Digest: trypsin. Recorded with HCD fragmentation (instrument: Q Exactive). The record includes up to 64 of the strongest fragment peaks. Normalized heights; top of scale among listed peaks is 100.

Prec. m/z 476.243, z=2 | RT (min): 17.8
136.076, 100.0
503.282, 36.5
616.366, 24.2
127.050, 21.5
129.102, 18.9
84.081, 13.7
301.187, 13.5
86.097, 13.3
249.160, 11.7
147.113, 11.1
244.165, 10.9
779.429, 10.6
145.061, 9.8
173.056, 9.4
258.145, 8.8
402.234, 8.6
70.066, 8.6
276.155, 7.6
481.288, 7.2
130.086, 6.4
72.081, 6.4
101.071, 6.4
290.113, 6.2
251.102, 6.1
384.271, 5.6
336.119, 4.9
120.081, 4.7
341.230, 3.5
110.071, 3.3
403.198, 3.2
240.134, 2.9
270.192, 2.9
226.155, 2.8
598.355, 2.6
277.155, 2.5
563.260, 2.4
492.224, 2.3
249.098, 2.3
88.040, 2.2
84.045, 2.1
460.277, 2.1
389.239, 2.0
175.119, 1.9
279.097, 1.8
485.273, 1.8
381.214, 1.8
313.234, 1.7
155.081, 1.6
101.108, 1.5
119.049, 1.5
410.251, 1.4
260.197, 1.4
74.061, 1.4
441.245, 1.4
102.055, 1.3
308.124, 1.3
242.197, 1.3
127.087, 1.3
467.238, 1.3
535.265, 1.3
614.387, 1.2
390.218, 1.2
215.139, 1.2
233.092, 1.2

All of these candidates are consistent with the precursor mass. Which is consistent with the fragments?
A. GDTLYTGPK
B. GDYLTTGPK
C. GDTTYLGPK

The peptide is GDYLTTGPK (B). Matched b and y ions per candidate: 7 for A, 10 for B and 6 for C.

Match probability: 0.99
Peak identities: {"immonium Y": 136.076, "y5": 503.282, "y6": 616.366, "y1-H2O": 129.102, "immonium K-NH3": 84.081, "y3": 301.187, "immonium L/I": 86.097, "internal YL-CO": 249.160, "y1": 147.113, "y2": 244.165, "y7": 779.429, "a2": 145.061, "b2": 173.056, "y4": 402.234, "immonium P": 70.066, "y1-NH3": 130.086, "internal DY-CO": 251.102, "b3": 336.119, "y2-H2O": 226.155, "y6-H2O": 598.355, "internal YL": 277.155, "immonium D": 88.040, "internal DY": 279.097, "y5-H2O": 485.273, "y7-H2O 2+": 381.214, "internal GP": 155.081, "immonium K": 101.108, "immonium T": 74.061, "a3": 308.124, "internal GP-CO": 127.087, "prec-H2O 2+": 467.238, "y7 2+": 390.218, "internal LT": 215.139}